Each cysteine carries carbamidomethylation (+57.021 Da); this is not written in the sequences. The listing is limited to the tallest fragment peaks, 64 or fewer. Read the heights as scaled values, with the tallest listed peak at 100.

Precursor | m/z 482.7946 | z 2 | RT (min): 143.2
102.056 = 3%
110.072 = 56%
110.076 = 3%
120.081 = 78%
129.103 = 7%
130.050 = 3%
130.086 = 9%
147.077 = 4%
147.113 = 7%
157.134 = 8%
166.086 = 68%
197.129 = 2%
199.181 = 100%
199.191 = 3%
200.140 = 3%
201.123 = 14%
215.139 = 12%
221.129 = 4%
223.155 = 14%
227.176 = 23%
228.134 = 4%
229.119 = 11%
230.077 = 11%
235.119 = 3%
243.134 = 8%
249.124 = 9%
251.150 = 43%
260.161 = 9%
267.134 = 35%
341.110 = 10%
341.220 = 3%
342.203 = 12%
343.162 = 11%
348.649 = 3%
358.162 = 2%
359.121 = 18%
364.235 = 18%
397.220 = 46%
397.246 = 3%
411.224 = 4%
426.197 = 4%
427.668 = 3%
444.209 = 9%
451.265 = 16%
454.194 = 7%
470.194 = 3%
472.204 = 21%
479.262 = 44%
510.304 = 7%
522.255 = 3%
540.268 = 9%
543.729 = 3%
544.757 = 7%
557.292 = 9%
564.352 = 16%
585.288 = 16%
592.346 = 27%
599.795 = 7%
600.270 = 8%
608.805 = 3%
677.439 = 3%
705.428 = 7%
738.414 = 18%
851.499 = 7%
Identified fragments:
147.077 → y1+ +Q
260.161 → y2+ +L
397.220 → y3+ +H
510.304 → y4+ +L
738.414 → y6+ +DL
851.499 → y7+ +L
227.176 → b2+ +LL
342.203 → b3+ +D
705.428 → b6+ +LLH
130.050 → y1-NH3+
243.134 → y2-NH3+
199.181 → a2+
677.439 → a6+
364.235 → int. LLH
479.262 → int. DLLH
110.072 → imm H
Match: LLDLLHLQ
Estimated confidence: 99%
Mods: none | Monoisotopic mass: 963.5753 Da | Explained intensity: 39% | From protein: Spectrin alpha chain, erythrocytic 1 (SPTA1, P02549) | Position in protein: 789-796 | Protein's organism: Homo sapiens | Precursor neutral mass: 963.575 Da | Specificity: one end was not made by the enzyme | Order not fixed by the main ion series: none

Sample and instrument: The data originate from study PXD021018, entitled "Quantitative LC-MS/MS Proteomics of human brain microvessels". organism=Homo sapiens. Recorded for this sample: material: brain microvessels; extract: tryptic peptides (FASP). The proteins had been digested by trypsin. Run on Q Exactive HF, fragmented with HCD.